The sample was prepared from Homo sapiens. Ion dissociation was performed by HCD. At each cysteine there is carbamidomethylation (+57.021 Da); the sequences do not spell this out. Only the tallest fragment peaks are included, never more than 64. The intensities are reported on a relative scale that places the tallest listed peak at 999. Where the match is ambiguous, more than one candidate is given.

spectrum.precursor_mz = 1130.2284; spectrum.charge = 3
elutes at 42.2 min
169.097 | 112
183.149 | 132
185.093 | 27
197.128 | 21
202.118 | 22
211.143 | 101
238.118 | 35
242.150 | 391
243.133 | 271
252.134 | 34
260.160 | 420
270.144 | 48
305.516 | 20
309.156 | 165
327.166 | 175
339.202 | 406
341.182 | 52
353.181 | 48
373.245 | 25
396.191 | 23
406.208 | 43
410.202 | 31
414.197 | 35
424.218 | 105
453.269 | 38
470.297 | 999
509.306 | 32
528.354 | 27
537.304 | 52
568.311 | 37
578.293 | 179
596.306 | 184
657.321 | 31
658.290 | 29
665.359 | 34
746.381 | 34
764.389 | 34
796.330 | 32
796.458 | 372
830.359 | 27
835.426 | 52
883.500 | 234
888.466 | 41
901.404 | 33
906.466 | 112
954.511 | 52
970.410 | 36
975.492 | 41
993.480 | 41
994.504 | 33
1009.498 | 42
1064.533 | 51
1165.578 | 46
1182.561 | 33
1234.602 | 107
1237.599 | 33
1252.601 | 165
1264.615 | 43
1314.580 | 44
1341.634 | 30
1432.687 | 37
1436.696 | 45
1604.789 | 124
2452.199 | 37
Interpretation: ATPAPSAPAAASATSPSPAPSSGNGASTAASPTQPIQL as its M+1 isotope, probability 85%
Modified residues: none; Elemental formula: C143H231N41O54; Theoretical neutral mass: 3386.6590 Da; Cleavages seen: 18 of 37; Observed mass: 3387.663 Da (M+1 peak)
Assigned peaks:
169.097 | 112 (int PA)
183.149 | 132 (int PI-CO)
185.093 | 27 (int PS)
197.128 | 21 (?)
202.118 | 22 (?)
211.143 | 101 (int PI)
238.118 | 35 (?)
242.150 | 391 (a3)
243.133 | 271 (y2-NH3)
252.134 | 34 (b3-H2O)
260.160 | 420 (y2)
270.144 | 48 (b3)
305.516 | 20 (?)
309.156 | 165 (int PTQ-H2O)
327.166 | 175 (int PTQ)
339.202 | 406 (int QPI)
341.182 | 52 (b4)
353.181 | 48 (int PAPS)
373.245 | 25 (y3)
396.191 | 23 (?)
406.208 | 43 (?)
410.202 | 31 (?)
414.197 | 35 (int SPTQ)
424.218 | 105 (int PTQP)
453.269 | 38 (y4-NH3)
470.297 | 999 (y4)
509.306 | 32 (?)
528.354 | 27 (?)
537.304 | 52 (int PTQPI)
568.311 | 37 (a7)
578.293 | 179 (b7-H2O)
596.306 | 184 (b7)
657.321 | 31 (?)
658.290 | 29 (?)
665.359 | 34 (int PTQPIQ)
746.381 | 34 (b9-H2O)
764.389 | 34 (b9)
796.330 | 32 (?)
796.458 | 372 (y7)
830.359 | 27 (?)
835.426 | 52 (b10)
883.500 | 234 (y8)
888.466 | 41 (b11-H2O)
901.404 | 33 (?)
906.466 | 112 (b11)
954.511 | 52 (y9)
970.410 | 36 (?)
975.492 | 41 (b12-H2O)
993.480 | 41 (b12)
994.504 | 33 (?)
1009.498 | 42 (?)
1064.533 | 51 (b13)
1165.578 | 46 (b14)
1182.561 | 33 (?)
1234.602 | 107 (b15-H2O)
1237.599 | 33 (?)
1252.601 | 165 (b15)
1264.615 | 43 (?)
1314.580 | 44 (?)
1341.634 | 30 (?)
1432.687 | 37 (?)
1436.696 | 45 (b17)
1604.789 | 124 (b19)
2452.199 | 37 (?)